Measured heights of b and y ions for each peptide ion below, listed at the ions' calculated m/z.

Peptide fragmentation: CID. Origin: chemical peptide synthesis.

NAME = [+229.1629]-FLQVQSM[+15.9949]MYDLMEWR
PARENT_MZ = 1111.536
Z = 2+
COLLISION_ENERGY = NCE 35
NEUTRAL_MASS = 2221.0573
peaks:
361.198: 1.0 = y2,
377.239: 1.0 = b1,
490.323: 2.0 = b2,
618.381: 3.0 = b3,
717.450: 3.0 = b4,
734.365: 6.0 = y5,
845.508: 2.0 = b5,
932.540: 1.0 = b6,
1012.456: 1.0 = y7,
1079.576: 100.0 = b7,
1488.706: 3.0 = b10,
1505.622: 1.0 = y11
END

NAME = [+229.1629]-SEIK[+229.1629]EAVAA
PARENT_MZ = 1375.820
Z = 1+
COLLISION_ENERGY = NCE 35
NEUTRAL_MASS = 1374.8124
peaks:
446.245: 2.0 = b2,
559.329: 2.0 = b3,
817.498: 6.0 = y6,
916.587: 21.0 = b4,
930.582: 6.0 = y7,
1045.629: 42.0 = b5,
1059.625: 3.0 = y8,
1116.667: 61.0 = b6,
1215.735: 100.0 = b7,
1286.772: 68.0 = b8
END

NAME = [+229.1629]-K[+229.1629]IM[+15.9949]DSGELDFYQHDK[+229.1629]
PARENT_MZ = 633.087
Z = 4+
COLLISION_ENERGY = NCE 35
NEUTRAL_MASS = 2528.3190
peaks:
314.684: 18.9 = y3(2+),
376.276: 37.8 = y1,
460.245: 5.4 = y5(2+),
481.791: 13.5 = b4(2+),
491.303: 29.7 = y2,
525.307: 8.1 = b5(2+),
533.780: 48.7 = y6(2+),
553.818: 2.7 = b6(2+),
587.428: 2.7 = b1,
591.293: 2.7 = y7(2+),
610.612: 2.7 = y13(3+),
618.339: 18.9 = b7(2+),
628.362: 8.1 = y3,
647.835: 5.4 = y8(2+),
674.881: 5.4 = b8(2+),
680.348: 10.8 = b13(3+),
700.512: 21.6 = b2,
718.691: 16.2 = b14(3+),
732.394: 100.0 = b9(2+),
740.867: 2.7 = y10(2+),
756.420: 5.4 = y4,
784.383: 13.5 = y11(2+),
805.929: 27.0 = b10(2+),
887.460: 18.9 = b11(2+),
919.484: 8.1 = y5,
951.490: 18.9 = b12(2+)
END

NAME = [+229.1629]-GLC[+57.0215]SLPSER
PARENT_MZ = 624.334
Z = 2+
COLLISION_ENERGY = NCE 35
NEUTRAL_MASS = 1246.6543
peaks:
175.119: 2.0 = y1,
244.627: 1.0 = y4(2+),
287.192: 16.0 = b1,
304.162: 3.0 = y2,
391.194: 2.0 = y3,
400.276: 15.0 = b2,
488.246: 30.0 = y4,
560.306: 17.0 = b3,
601.330: 15.0 = y5,
647.338: 43.0 = b4,
688.362: 14.0 = y6,
760.422: 100.0 = b5,
848.393: 24.0 = y7,
857.475: 2.0 = b6,
944.507: 9.0 = b7,
961.477: 8.0 = y8,
1073.550: 41.0 = b8
END

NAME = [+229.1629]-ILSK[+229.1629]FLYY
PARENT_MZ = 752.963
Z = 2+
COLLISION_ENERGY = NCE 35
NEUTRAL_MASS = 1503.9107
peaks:
343.254: 12.0 = b1,
345.145: 1.0 = y2,
450.818: 13.0 = b4(2+),
456.338: 7.0 = b2,
524.352: 40.0 = b5(2+),
525.297: 13.0 = y6(2+),
543.370: 3.0 = b3,
580.894: 100.0 = b6(2+),
605.297: 3.0 = y4,
662.426: 62.0 = b7(2+),
900.628: 2.0 = b4,
962.555: 4.0 = y5,
1047.697: 2.0 = b5,
1049.587: 12.0 = y6,
1160.781: 2.0 = b6,
1162.671: 20.0 = y7
END

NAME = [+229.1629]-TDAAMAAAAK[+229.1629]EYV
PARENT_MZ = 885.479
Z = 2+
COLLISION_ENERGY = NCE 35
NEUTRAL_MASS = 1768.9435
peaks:
331.218: 4.0 = b1,
446.245: 50.0 = b2,
517.282: 17.0 = b3,
588.319: 30.0 = b4,
627.342: 1.0 = y10(2+),
680.887: 49.0 = b10(2+),
719.360: 33.0 = b5,
720.374: 7.0 = y12(2+),
745.408: 100.0 = b11(2+),
767.450: 17.0 = y4,
790.397: 33.0 = b6,
826.940: 70.0 = b12(2+),
838.487: 25.0 = y5,
861.434: 28.0 = b7,
909.524: 26.0 = y6,
932.471: 22.0 = b8,
980.561: 34.0 = y7,
1003.508: 13.0 = b9,
1051.599: 34.0 = y8,
1182.639: 24.0 = y9,
1253.676: 17.0 = y10,
1324.713: 39.0 = y11,
1439.740: 8.0 = y12
END

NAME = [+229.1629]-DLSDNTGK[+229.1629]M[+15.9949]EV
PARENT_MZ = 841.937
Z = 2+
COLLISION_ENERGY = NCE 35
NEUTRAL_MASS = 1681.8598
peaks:
345.197: 26.0 = b1,
458.281: 12.0 = b2,
545.313: 9.0 = b3,
645.359: 29.0 = b8(2+),
660.340: 100.0 = b4,
718.876: 17.0 = b9(2+),
751.422: 45.0 = y4,
774.383: 17.0 = b5,
783.398: 43.0 = b10(2+),
808.444: 9.0 = y5,
875.431: 6.0 = b6,
909.491: 6.0 = y6,
932.452: 3.0 = b7,
1023.534: 63.0 = y7,
1138.561: 6.0 = y8,
1225.593: 13.0 = y9,
1289.710: 3.0 = b8,
1338.677: 11.0 = y10
END

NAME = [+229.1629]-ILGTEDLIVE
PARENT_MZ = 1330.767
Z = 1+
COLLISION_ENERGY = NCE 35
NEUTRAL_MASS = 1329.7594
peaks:
456.338: 3.0 = b2,
513.360: 2.0 = b3,
614.407: 4.0 = b4,
743.450: 7.0 = b5,
858.477: 42.0 = b6,
971.561: 52.0 = b7,
1084.645: 100.0 = b8,
1183.714: 62.0 = b9
END

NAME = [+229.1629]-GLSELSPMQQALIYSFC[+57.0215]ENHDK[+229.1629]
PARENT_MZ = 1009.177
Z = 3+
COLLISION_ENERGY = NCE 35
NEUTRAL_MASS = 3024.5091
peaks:
376.276: 33.3 = y1,
400.276: 6.4 = b2,
487.308: 6.4 = b3,
491.303: 11.5 = y2,
516.242: 3.8 = y6(2+),
589.777: 9.0 = y7(2+),
616.350: 25.6 = b4,
628.362: 14.1 = y3,
633.293: 15.4 = y8(2+),
714.824: 16.7 = y9(2+),
729.434: 35.9 = b5,
742.405: 25.6 = y4,
771.366: 14.1 = y10(2+),
816.466: 100.0 = b6,
827.908: 11.5 = y11(2+),
863.427: 11.5 = y12(2+),
871.447: 17.9 = y5,
913.519: 10.3 = b7,
927.456: 9.0 = y13(2+),
991.486: 37.2 = y14(2+),
1031.478: 23.1 = y6,
1044.560: 21.8 = b8,
1057.006: 3.8 = y15(2+),
1105.532: 16.7 = y16(2+),
1149.048: 6.4 = y17(2+),
1172.618: 19.2 = b9,
1178.546: 24.4 = y7,
1205.590: 5.1 = y18(2+),
1265.578: 46.1 = y8,
1268.114: 14.1 = b20(2+),
1270.112: 5.1 = y19(2+),
1300.677: 7.7 = b10,
1313.628: 5.1 = y20(2+),
1325.628: 24.4 = b21(2+),
1370.170: 1.3 = y21(2+),
1371.714: 14.1 = b11,
1428.641: 53.9 = y9,
1484.798: 15.4 = b12,
1541.726: 15.4 = y10,
1597.882: 14.1 = b13,
1654.810: 6.4 = y11,
1725.847: 3.8 = y12,
1760.945: 3.8 = b14,
1847.977: 1.3 = b15
END